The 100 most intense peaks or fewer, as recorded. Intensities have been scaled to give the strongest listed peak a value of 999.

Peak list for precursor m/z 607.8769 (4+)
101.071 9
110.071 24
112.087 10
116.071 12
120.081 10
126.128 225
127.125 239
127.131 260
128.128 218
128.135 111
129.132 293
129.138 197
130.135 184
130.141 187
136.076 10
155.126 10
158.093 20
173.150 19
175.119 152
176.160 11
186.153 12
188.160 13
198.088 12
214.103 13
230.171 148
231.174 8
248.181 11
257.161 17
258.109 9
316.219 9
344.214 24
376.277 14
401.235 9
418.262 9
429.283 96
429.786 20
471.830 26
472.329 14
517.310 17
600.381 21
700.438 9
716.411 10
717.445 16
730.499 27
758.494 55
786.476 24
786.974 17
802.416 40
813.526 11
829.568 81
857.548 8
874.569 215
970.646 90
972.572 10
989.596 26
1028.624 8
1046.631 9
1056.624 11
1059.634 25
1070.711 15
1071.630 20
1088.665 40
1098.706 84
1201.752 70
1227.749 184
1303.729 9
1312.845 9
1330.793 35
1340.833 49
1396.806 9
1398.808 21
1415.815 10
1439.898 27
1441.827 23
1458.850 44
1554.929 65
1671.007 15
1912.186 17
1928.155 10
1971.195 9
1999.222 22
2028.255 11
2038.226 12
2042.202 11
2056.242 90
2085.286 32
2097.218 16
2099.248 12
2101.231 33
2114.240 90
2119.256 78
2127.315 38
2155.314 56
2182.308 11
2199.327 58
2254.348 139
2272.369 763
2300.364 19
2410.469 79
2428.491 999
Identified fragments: 175.119 [y1] | 517.310 [y5] | 874.569 [y6] | 989.596 [y7] | 1088.665 [y8] | 1201.752 [y9] | 1330.793 [y10] | 1458.850 [y11] | 786.476 [y12^2+] | 1671.007 [y13] | 2028.255 [y14] | 2085.286 [y15] | 344.214 [b1] | 401.235 [b2] | 758.494 [b3] | 429.283 [b4^2+] | 970.646 [b5] | 1098.706 [b6] | 1227.749 [b7] | 1340.833 [b8] | 1439.898 [b9] | 1554.929 [b10] | 1912.186 [b11] | 1999.222 [b12] | 2056.242 [b13] | 1028.624 [b13^2+] | 2155.314 [b14] | 158.093 [y1-NH3] | 257.161 [y2-NH3] | 972.572 [y7-NH3] | 1071.630 [y8-NH3] | 1441.827 [y11-NH3] | 2038.226 [b13-H2O] | 316.219 [a1] | 730.499 [a3] | 1070.711 [a6] | 1312.845 [a8] | 2127.315 [a14] | 2428.491 [parent] | 101.071 [Imm-Q] | 112.087 [Imm-R-NH3] | 230.171 [cleaved tag] | 126.128 [tag reporter] | 127.125 [tag reporter] | 127.131 [tag reporter] | 128.128 [tag reporter] | 128.135 [tag reporter] | 129.132 [tag reporter] | 129.138 [tag reporter] | 130.135 [tag reporter] | 130.141 [tag reporter] | 231.174 [cleaved tag iso1] | 429.786 [b4^2+ iso1] | 786.974 [y12^2+ iso1]
Peptide call: (tmt)-NGK(tmt)VIQEIVDK(tmt)SGVVR [99%]
PTMs: a TMT 6/10/11-plex tag on the N-terminus, a TMT 6/10/11-plex tag on K3 and a TMT 6/10/11-plex tag on K11
Elemental formula: C99[13C]12H193N26[15N]3O30
Calculated mass: 2427.4782 Da
Mass error: +0.1 ppm
Matched intensity: 73%
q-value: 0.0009
Precursor neutral mass: 2427.478 Da

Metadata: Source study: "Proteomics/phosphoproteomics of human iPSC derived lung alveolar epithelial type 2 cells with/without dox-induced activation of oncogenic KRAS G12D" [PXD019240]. Species: Homo sapiens. The sample: strain: iPSC line with NKX2-1 GFP and SFTPC tdTomato reporters; material: iPSC-derived alveolar epithelial type 2 cells; genotype: doxycycline-inducible KRAS G12D in AAVS1; extract: whole proteome; tmt mix: doxycycline vs vehicle. Proteins were cut into peptides with trypsin. Recorded on Q Exactive HF-X. Note that fragments of known charge are reported as if singly charged.